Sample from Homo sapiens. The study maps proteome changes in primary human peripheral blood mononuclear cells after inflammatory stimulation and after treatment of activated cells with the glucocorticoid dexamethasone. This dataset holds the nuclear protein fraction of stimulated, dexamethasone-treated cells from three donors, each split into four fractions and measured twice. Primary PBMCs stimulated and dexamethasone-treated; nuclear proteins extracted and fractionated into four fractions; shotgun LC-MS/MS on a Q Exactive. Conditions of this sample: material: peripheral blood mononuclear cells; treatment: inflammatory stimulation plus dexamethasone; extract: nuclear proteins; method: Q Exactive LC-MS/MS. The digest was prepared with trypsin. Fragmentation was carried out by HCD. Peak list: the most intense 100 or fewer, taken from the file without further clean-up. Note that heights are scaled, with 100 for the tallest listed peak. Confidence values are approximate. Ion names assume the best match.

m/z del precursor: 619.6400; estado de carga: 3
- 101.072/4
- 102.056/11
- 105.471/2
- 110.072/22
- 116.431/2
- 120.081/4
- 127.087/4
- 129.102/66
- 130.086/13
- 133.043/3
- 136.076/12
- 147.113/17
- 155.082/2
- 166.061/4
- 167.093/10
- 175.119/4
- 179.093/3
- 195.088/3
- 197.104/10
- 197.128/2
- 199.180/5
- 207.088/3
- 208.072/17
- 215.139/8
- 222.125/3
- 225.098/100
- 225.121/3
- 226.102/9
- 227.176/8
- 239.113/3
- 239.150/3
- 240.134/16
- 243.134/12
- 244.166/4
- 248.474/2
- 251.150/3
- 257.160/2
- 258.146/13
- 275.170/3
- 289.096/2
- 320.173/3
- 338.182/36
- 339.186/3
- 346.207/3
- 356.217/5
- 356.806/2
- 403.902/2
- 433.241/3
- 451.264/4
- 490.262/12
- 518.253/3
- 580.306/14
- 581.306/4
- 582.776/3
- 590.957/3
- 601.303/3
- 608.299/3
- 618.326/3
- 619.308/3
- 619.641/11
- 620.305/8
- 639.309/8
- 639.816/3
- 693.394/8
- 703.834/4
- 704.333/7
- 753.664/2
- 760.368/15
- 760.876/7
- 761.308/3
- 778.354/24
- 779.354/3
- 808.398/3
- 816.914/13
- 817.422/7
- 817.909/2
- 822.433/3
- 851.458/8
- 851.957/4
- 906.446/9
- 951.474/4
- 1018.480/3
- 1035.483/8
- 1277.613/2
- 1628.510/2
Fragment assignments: 225.098 is b2; 129.102 is y1-H2O; 338.182 is b3; 778.354 is y7; 110.072 is immonium H; 147.113 is y1; 760.368 is y13^2; 580.306 is b5; 816.914 is y14^2; 258.146 is y2-NH3; 130.086 is y1-NH3; 490.262 is y5; 243.134 is int LE; 619.641 is parent^3; 102.056 is immonium E; 197.104 is a2; 906.446 is y8; 226.102 is b2 iso1; 639.309 is y11^2; 1035.483 is y9; 693.394 is b6; 215.139 is int LE-CO; 227.176 is int IL; 704.333 is b12-NH3^2; 817.422 is y14^2 iso1; 760.876 is y13^2 iso1; 356.217 is int ILE; 199.180 is int IL-CO; 101.072 is immonium Q; 451.264 is b4; 703.834 is y12^2; 951.474 is b8; 581.306 is b5 iso1; 225.121 is int LE-H2O; 339.186 is b3 iso1; 207.088 is b2-H2O; 582.776 is y10^2; 601.303 is y6-NH3; 822.433 is b7; 251.150 is int HI; 433.241 is y4; 320.173 is b3-H2O; 779.354 is y7 iso1; 133.043 is immonium C(cam); 518.253 is y9^2; 808.398 is y14-NH3^2; 639.816 is y11^2 iso1; 275.170 is y2; 346.207 is y3; 1277.613 is y11; 257.160 is y2-H2O; 289.096 is int C(cam)Q
Peptide call: SHILELEEKC(cam)QGSAQK (fairly high, 90%)
Molecular formula: C77H129N23O28S; Monoisotopic mass: 1855.9098 Da; Source protein: E3 ubiquitin-protein ligase TRIM38 (TRIM38, O00635); Position in protein: 228-243; Measured neutral mass: 1855.898 Da; Order not shown by the fragments: S1-H2, C10-Q11